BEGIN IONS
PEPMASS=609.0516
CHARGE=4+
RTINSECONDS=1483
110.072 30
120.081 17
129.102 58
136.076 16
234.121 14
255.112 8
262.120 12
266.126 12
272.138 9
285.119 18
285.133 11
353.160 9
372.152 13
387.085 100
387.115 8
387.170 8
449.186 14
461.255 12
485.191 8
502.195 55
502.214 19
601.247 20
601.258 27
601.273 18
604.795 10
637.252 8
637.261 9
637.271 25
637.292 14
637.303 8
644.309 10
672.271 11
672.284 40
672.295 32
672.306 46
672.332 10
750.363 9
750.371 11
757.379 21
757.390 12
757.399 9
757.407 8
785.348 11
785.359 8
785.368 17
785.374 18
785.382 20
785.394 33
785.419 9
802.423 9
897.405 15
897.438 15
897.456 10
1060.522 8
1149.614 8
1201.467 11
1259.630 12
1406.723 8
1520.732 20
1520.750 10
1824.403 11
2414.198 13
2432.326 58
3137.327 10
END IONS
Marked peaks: y2 (285.119), y3 (372.152), y5 (637.271), y6 (750.363), y7 (897.405), y8 (1060.522), y10 (1259.630), y11 (1406.723), y12 (1520.732), b2 (272.138), b3 (387.170), b4 (502.195), b5 (601.258), b6 (672.295), b7 (785.382), b2-NH3 (255.112), a6 (644.309), a7 (757.390), precursor-NH3(4+) (604.795), internal HQS (353.160), internal KNFA (461.255), Imm-H (110.072), Imm-F (120.081), Imm-Y (136.076)
Candidates:
  DRDDVALKNFAKYFLHQSHE (confidence 0.99)
Chemical formula: C109H161N31O33; Calculated mass: 2432.1873 Da; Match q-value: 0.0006; Protein's organism: Homo sapiens; Observed mass: 2432.177 Da

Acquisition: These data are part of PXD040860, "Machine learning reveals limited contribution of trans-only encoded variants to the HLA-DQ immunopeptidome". The analysed material came from Homo sapiens. Recorded for this sample: run type: fraction series; strain: IHW09060; material: HLA-homozygous B lymphoblastoid cells; medium: RPMI with 15% fetal bovine serum and sodium pyruvate; extract: HLA-DQ-bound peptides (SPVL3 antibody affinity eluate); fraction: RP-HPLC fraction 24. There was no protease digestion in this experiment. MS/MS acquired on TripleTOF 5600.